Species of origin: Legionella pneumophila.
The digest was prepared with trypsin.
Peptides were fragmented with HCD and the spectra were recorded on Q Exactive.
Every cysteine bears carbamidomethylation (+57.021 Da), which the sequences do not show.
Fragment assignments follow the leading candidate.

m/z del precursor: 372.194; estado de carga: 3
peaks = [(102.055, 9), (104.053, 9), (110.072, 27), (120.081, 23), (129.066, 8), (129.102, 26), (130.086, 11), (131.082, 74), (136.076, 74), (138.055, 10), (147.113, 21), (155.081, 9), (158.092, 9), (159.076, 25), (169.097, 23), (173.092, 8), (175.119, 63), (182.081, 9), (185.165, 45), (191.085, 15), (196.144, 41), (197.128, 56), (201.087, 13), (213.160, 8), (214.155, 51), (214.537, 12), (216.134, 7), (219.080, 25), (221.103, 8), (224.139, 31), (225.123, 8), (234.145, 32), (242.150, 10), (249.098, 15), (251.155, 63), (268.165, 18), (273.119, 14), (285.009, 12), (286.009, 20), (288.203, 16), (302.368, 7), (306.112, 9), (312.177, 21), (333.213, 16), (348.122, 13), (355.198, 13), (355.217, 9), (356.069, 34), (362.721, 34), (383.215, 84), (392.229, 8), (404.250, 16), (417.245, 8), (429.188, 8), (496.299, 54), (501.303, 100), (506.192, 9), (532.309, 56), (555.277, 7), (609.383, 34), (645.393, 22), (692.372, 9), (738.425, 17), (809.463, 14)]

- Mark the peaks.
  175.119: y1 +R, 312.177: y2 +H, 383.215: y3 +A, 496.299: y4 +I, 609.383: y5 +I, 738.425: y6 +E, 809.463: y7 +A, 159.076: b2 +SA, 306.112: b3 +M[Oxidation], 506.192: b5 +AE, 158.092: y1-NH3, 555.277: b6-CH4SO, 131.082: a2, 348.122: int(M[Oxidation]AE), 102.055: E immonium, 104.053: M immonium, 110.072: H immonium

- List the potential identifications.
  SAM[Oxidation]AEIIAHR
Confidence in the match: 0.99

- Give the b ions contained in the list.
  b2, b3 and b5.

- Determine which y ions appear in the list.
  y1, y2, y3, y4, y5, y6 and y7.

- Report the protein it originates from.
  Integral membrane protein (PIN domain superfamily) (JBJ86_12570, A0AAP3HFD0), residues 30 to 39; number of other genes with the same peptide: 4.

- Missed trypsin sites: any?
  The peptide contains none.